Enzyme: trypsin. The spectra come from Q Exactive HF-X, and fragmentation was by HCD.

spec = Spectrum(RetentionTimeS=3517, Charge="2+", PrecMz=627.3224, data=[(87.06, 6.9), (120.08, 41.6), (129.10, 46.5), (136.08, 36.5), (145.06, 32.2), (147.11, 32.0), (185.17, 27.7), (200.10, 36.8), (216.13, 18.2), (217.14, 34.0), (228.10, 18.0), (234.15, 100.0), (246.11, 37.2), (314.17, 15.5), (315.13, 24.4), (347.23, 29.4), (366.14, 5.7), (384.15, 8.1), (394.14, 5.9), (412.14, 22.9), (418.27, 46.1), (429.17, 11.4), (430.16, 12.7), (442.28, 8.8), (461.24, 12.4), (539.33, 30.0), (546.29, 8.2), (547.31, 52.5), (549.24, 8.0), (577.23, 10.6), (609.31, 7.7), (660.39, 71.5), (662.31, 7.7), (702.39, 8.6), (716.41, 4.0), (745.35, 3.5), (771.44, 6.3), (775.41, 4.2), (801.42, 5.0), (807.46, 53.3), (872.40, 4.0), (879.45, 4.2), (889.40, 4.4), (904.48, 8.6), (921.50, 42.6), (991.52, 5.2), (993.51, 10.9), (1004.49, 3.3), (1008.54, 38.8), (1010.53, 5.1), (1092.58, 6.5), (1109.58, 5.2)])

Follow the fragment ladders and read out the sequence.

At charge 2+, a precursor m/z of 627.3224 gives a neutral mass of 1252.630 Da.

y ions read from the C-terminal end; the starting point is water plus a proton (19.018):
y1 147.11: +128.09 = K
y2 234.15: +87.04 = S
y3 347.23: +113.08 = L/I
y4 418.27: +71.04 = A
y5 547.31: +129.04 = E
y6 660.39: +113.08 = L/I
y7 807.46: +147.07 = F
y8 921.50: +114.04 = N
y9 1008.54: +87.04 = S
Gap between the last y ion and the whole peptide (MH+): 245.10 = a gap that could be M + N

From a start of one proton (1.007), the b ions read from the N-terminal end:
b2 145.06: +144.05 = a gap that could be G + S
b3 246.11: +101.05 = T

From these steps alone: {144.05}TSNFLEALSK. Any L could be I.

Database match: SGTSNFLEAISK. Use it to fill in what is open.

144.05: SG, 144.053 by calculation
The peptide's calculated mass is 1252.630 Da.

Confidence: confident, 99%
Fragment assignments: 147.11 -> y_1 +K; 234.15 -> y_2 +S; 347.23 -> y_3 +I; 418.27 -> y_4 +A; 547.31 -> y_5 +E; 660.39 -> y_6 +L; 807.46 -> y_7 +F; 921.50 -> y_8 +N; 1008.54 -> y_9 +S; 145.06 -> b_2 +SG; 246.11 -> b_3 +T; 129.10 -> y_1-H2O; 216.13 -> y_2-H2O; 904.48 -> y_8-NH3; 991.52 -> y_9-NH3; 546.29 -> y_10-H2O 2+; 228.10 -> b_3-H2O; 315.13 -> b_4-H2O; 429.17 -> b_5-H2O; 430.16 -> b_5-NH3; 577.23 -> b_6-NH3; 889.40 -> b_9-H2O; 314.17 -> LEA internal; 461.24 -> FLEA internal; 87.06 -> imm N; 120.08 -> imm F